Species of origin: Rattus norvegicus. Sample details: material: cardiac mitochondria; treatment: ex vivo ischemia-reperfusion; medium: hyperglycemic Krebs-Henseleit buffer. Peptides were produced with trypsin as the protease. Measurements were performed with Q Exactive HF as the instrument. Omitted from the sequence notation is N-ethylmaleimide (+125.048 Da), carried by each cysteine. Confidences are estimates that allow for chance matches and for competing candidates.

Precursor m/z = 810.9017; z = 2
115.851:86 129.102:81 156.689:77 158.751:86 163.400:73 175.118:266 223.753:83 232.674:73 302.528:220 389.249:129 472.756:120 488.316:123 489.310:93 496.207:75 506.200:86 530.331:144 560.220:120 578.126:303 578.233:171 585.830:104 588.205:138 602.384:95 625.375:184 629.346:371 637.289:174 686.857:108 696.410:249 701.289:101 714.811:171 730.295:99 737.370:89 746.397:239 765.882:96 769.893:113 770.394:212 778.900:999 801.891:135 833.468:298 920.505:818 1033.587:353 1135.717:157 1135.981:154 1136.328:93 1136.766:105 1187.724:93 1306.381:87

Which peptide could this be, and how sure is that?
M[Oxidation]TDSHISHAHVTIR, near certain, 99%

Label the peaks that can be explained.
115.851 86 ?
129.102 81 ?
156.689 77 ?
158.751 86 ?
163.400 73 ?
175.118 266 y1
223.753 83 ?
232.674 73 ?
302.528 220 ?
389.249 129 y3
472.756 120 ?
488.316 123 y4
489.310 93 ?
496.207 75 ?
506.200 86 ?
530.331 144 ?
560.220 120 ?
578.126 303 ?
578.233 171 ?
585.830 104 y10 2+
588.205 138 b5
602.384 95 ?
625.375 184 y5
629.346 371 y11 2+
637.289 174 b6-CH4SO
686.857 108 y12 2+
696.410 249 y6
701.289 101 b6
714.811 171 ?
730.295 99 ?
737.370 89 y13 2+
746.397 239 ?
765.882 96 ?
769.893 113 ?
770.394 212 ?
778.900 999 parent-CH4SO 2+
801.891 135 parent-H2O 2+
833.468 298 y7
920.505 818 y8
1033.587 353 y9
1135.717 157 ?
1135.981 154 ?
1136.328 93 ?
1136.766 105 ?
1187.724 93 ?
1306.381 87 ?

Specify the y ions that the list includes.
y1, y3, y4, y5, y6, y7, y8, y9, y10, y11, y12 and y13.